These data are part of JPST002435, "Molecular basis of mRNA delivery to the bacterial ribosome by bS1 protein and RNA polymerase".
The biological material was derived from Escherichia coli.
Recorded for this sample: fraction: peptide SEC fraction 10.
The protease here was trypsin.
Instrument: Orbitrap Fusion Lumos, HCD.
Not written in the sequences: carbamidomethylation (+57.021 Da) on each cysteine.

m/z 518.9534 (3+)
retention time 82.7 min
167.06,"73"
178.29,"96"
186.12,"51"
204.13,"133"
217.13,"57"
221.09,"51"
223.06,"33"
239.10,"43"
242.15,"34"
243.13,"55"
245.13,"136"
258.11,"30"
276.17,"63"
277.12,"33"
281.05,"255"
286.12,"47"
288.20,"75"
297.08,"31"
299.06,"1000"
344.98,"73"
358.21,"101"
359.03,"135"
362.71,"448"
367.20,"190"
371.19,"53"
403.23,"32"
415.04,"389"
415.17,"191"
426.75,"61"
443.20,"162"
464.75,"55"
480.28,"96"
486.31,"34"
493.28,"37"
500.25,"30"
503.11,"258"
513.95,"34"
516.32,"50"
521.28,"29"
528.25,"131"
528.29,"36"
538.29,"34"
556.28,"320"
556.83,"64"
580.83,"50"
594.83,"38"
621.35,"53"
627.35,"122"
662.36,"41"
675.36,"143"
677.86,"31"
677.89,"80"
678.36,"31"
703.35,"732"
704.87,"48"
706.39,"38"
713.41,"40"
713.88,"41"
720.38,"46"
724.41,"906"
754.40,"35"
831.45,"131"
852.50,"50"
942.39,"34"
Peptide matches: not identified
Measured neutral mass: 1553.838 Da